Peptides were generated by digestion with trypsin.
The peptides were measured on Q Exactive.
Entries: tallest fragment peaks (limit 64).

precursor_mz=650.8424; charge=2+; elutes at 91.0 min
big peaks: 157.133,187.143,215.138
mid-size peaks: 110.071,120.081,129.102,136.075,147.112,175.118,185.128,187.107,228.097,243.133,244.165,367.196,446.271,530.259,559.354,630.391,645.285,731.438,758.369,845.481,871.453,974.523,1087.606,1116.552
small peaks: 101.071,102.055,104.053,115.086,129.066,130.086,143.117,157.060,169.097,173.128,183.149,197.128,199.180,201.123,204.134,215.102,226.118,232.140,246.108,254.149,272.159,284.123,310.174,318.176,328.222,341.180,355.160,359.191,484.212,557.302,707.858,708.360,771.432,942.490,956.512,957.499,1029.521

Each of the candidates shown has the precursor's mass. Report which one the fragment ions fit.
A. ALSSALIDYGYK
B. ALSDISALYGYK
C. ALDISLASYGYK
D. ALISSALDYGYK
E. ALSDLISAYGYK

A, namely ALSSALIDYGYK. Matching b and y ions: 13 for A, 9 for B, 7 for C, 9 for D and 9 for E.

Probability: 99%
Annotation:
y1 147.112
y2 310.174
y3 367.196
y4 530.259
y5 645.285
y6 758.369
y7 871.453
y8 942.490
y9 1029.521
y10 1116.552
b2 185.128
b3 272.159
b4 359.191
y1-H2O 129.102
y1-NH3 130.086
b3-H2O 254.149
b4-H2O 341.180
a2 157.133
a3 244.165
internal SSA-H2O 228.097
internal SSA 246.108
Y immonium 136.075
Likely also present: TLLENTAITIGR [z=2] - y1 175.118, b2 215.138, y2 232.140, b3 328.222, y4 446.271, y5 559.354, y6 630.391, y7 731.438, y8 845.481, y9 974.523, y10 1087.606